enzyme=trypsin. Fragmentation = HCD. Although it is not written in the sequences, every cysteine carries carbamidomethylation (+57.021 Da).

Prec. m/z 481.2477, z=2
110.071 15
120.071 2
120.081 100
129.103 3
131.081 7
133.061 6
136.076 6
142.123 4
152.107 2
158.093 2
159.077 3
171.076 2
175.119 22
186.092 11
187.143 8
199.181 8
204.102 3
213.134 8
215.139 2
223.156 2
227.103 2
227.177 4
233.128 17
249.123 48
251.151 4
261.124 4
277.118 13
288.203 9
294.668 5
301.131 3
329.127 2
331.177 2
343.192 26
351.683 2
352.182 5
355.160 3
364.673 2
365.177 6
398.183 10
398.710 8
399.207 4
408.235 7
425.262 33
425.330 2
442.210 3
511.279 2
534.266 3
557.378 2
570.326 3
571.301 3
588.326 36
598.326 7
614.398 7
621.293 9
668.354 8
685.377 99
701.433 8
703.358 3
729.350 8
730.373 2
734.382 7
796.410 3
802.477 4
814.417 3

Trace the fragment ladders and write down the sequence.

Precursor m/z 481.2477 at 2+ works out to 960.481 Da neutral mass.

y-ion ladder, read starting at the C-terminus, from H2O plus a proton (19.018):
y1 175.119: +156.101 = R
y2 288.203: +113.084 = L/I
y3 425.262: +137.059 = H
y4 588.326: +163.064 = Y
y5 685.377: +97.051 = P
y6 814.417: +129.040 = E
Going from the last y ion to the whole peptide (MH+): 147.07 = F

The peptide FEPYHIR is the match, with a theoretical mass of 960.482 Da. These steps cannot tell L from I.

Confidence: confident, 99%
Identified fragments: [(175.12, "y1"), (288.20, "y2"), (425.26, "y3"), (588.33, "y4"), (294.67, "y4(2+)"), (685.38, "y5"), (343.19, "y5(2+)"), (814.42, "y6"), (277.12, "b2"), (158.09, "y1-NH3"), (408.24, "y3-NH3"), (571.30, "y4-NH3"), (668.35, "y5-NH3"), (796.41, "y6-H2O"), (398.71, "y6-H2O(2+)"), (249.12, "a2"), (223.16, "internal HI-CO"), (227.10, "internal EP"), (233.13, "internal PY-CO"), (251.15, "internal HI"), (261.12, "internal PY"), (301.13, "internal YH"), (398.18, "internal PYH"), (110.07, "imm H"), (120.08, "imm F"), (136.08, "imm Y")]